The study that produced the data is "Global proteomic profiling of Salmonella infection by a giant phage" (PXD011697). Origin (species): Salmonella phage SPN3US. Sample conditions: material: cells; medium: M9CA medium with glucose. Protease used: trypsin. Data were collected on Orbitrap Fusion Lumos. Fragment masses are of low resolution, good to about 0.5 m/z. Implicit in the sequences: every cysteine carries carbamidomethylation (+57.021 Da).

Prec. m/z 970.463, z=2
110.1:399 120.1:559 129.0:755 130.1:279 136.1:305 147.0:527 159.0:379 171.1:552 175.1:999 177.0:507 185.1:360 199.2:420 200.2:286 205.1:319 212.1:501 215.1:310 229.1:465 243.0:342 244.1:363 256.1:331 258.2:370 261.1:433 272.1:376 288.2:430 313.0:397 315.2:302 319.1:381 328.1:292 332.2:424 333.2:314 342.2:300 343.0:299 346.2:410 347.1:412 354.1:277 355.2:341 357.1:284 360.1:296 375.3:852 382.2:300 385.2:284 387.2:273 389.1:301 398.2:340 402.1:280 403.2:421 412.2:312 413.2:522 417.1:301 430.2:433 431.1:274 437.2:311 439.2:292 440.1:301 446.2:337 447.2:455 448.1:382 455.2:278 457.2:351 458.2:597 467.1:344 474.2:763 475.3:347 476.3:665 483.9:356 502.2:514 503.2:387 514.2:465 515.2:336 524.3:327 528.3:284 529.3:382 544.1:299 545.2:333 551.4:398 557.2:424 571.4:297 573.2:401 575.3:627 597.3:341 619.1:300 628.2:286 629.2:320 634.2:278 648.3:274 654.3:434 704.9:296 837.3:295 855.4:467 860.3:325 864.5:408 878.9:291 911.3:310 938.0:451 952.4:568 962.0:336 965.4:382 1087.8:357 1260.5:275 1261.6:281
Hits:
1. TPGGYVVWDTGAAW[+31.9898]QATK, fairly high
Molecular formula: C88H126N22O28; Monoisotopic mass: 1938.9112 Da; Share of listed intensity explained: 21%; Backbone bonds with an ion: 12 of 17; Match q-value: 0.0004; Order not shown by the fragments: T1-P2, G11-W14, A16-T17
Ions assigned: y1-H2O (129.0) | b5 (476.3) | b6 (575.3) | b5-H2O (458.2) | a2 (171.1) | y1 (147.0) | y4 (447.2) | b2 (199.2) | y8 (864.5) | b4 (313.0) | y9 (965.4) | y3 (319.1) | immonium W (159.0) | b3 (256.1) | b8 (860.3) | immonium Y (136.1) | y11 2+ (634.2) | y5-NH3 (648.3)